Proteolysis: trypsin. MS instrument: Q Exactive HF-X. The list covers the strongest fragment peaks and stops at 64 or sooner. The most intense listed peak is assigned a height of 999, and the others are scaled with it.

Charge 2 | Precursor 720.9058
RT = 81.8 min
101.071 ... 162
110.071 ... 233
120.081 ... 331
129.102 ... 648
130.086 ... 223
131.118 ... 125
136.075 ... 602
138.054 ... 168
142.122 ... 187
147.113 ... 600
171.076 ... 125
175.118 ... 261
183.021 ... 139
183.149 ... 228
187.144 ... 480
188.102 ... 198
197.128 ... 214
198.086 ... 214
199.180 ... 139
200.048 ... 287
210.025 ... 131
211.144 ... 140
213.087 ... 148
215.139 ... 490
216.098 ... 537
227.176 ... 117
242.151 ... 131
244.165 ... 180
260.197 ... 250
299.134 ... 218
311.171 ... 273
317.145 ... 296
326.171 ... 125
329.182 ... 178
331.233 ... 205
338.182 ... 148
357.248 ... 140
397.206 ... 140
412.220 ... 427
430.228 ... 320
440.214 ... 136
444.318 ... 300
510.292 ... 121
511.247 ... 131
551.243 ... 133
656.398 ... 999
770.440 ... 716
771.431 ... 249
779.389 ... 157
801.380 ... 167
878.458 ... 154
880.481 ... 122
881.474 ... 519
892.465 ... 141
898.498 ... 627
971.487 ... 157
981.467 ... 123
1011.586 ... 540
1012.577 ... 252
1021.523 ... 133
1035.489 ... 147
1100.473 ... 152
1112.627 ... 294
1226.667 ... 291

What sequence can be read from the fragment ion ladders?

For the precursor at m/z 720.9058 in charge state 2+, the neutral mass is 1439.797 Da.

Series: y; read from: C-terminus; start: water plus a proton (19.018):
y1 147.113: +128.095 = K
y2 260.197: +113.084 = L/I
y3 331.233: +71.036 = A
y4 444.318: +113.085 = L/I
y6 656.398: +212.080 = a gap that fits D + P (order open)
y7 770.440: +114.042 = N
y8 898.498: +128.058 = Q
y9 1011.586: +113.088 = L/I
y10 1112.627: +101.041 = T
y11 1226.667: +114.040 = N
Remainder from the last y ion to MH+: 214.14 = a gap that fits L/I + T (order open)

Reading the b ions from the N-terminus, with a proton (1.007) as the start:
b2 215.139: +214.132 = a gap that fits L/I + T (order open)
b3 329.182: +114.043 = N
b4 430.228: +101.046 = T

These singly charged ions give only part of the sequence: [gap 214.132]NTLQN[gap 212.080]LALK. Each L may be isoleucine.

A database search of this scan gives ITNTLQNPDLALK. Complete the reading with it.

IT accounts for the 214.132 gap (calc. 214.132).
PD accounts for the 212.080 gap (calc. 212.080).
Whole peptide: calculated 1439.798 Da, measured 1439.797.

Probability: 0.99
Identified fragments:
- 101.07: Q immonium
- 129.10: y1-H2O
- 130.09: y1-NH3
- 147.11: y1
- 187.14: a2
- 188.10: internal-TN-CO
- 197.13: b2-H2O
- 198.09: internal-TN-H2O
- 213.09: internal-PD
- 215.14: b2
- 216.10: internal-TN
- 242.15: internal-LQ
- 260.20: y2
- 299.13: internal-TNT-H2O
- 311.17: b3-H2O
- 317.15: internal-TNT
- 326.17: internal-PDL
- 329.18: b3
- 331.23: y3
- 397.21: internal-PDLA
- 412.22: b4-H2O
- 430.23: b4
- 440.21: internal-NPDL
- 444.32: y4
- 510.29: internal-PDLAL
- 656.40: y6
- 770.44: y7
- 880.48: y8-H2O
- 881.47: y8-NH3
- 898.50: y8
- 1011.59: y9
- 1112.63: y10
- 1226.67: y11